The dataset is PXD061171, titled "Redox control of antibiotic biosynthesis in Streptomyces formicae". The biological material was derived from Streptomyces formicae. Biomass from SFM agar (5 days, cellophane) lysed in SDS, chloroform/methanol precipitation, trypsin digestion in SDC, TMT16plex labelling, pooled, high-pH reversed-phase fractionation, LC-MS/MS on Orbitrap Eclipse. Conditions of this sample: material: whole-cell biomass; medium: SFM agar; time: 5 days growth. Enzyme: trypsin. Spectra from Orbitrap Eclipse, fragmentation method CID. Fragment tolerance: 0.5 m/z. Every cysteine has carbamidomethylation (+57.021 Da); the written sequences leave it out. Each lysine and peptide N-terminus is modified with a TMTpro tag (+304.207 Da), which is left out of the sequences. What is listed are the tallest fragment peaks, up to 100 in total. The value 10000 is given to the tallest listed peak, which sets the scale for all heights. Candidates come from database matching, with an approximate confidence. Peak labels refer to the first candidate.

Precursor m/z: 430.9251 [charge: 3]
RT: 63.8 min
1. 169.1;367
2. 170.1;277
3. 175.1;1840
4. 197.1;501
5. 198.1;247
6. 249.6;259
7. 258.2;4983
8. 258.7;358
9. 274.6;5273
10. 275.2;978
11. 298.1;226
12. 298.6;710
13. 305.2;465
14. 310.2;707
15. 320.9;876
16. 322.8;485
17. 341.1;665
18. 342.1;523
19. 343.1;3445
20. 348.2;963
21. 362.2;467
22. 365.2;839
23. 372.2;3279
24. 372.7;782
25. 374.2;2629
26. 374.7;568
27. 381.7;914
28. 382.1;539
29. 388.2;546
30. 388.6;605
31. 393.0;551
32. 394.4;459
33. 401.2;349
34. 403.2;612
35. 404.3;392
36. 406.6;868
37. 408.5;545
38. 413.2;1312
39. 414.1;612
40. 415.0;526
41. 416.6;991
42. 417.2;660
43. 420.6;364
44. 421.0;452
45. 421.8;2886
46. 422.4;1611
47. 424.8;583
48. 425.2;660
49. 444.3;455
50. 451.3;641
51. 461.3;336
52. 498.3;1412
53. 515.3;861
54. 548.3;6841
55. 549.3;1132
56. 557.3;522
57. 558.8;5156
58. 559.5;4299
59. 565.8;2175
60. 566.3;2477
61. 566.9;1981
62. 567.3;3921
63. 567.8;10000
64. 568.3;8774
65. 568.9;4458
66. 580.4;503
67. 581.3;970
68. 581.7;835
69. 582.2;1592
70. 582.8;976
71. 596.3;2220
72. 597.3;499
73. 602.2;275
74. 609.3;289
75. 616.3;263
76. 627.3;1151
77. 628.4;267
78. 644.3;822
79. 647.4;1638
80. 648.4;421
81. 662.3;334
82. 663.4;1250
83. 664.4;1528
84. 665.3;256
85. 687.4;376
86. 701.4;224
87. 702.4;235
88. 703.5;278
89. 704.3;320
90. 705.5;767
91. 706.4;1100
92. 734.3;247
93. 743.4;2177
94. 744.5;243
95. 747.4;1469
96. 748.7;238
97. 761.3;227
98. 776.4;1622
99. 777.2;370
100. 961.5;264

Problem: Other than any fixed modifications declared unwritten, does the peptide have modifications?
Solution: Nope.

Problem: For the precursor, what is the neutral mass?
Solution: The value is 1289.753 Da, the product of (m/z − 1.00728) and 3.

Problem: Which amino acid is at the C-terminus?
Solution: That is arginine (R).

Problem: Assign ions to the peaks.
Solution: y1 +R = 175.1 | y3 +LR = 444.3 | y4 +A = 515.3 | y4++ = 258.2 | y5 +E = 644.3 | y5++ = 322.8 | y6 +V = 743.4 | y6++ = 372.2 | b1 +G = 362.2 | b2 +W = 548.3 | b2++ = 274.6 | b3 +V = 647.4 | b4 +E = 776.4 | b7++ +ALR = 558.8 | y4-NH3 = 498.3 | y5-NH3 = 627.3 | b2 M+1 = 549.3 | y5-NH3 M+1 = 628.4 | b3 M+1 = 648.4 | y6 M+1 = 744.5

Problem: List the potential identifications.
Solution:
* GWVEALRR, 99%

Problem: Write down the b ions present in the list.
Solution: b1, b2, b3, b4 and b7.

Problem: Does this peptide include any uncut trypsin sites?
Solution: 1, on the C-terminal side of R7.

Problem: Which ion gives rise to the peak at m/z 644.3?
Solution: The ion y5 gives the peak at m/z 644.3; it corresponds to the last 5 residues (EALRR), charge 1+.

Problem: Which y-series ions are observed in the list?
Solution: y1, y3, y4, y5 and y6.